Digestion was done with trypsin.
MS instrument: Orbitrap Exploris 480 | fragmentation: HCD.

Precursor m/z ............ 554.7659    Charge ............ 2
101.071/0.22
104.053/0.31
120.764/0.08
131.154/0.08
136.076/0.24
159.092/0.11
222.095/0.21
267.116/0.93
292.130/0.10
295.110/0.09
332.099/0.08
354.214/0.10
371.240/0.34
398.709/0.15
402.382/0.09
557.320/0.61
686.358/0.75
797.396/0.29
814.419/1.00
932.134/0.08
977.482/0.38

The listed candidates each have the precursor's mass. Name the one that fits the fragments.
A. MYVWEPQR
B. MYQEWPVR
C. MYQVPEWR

B. Count the b and y ions that match: 3 for A, 6 for B and 4 for C.

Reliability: near certain
Explained peaks: {"immonium Q": 101.071, "immonium M": 104.053, "immonium Y": 136.076, "immonium W": 159.092, "a2+": 267.116, "int(YQ)": 292.130, "b2+": 295.110, "y3-NH3+": 354.214, "y3+": 371.240, "y6-H2O++": 398.709, "y4+": 557.320, "y5+": 686.358, "y6-NH3+": 797.396, "y6+": 814.419, "y7+": 977.482}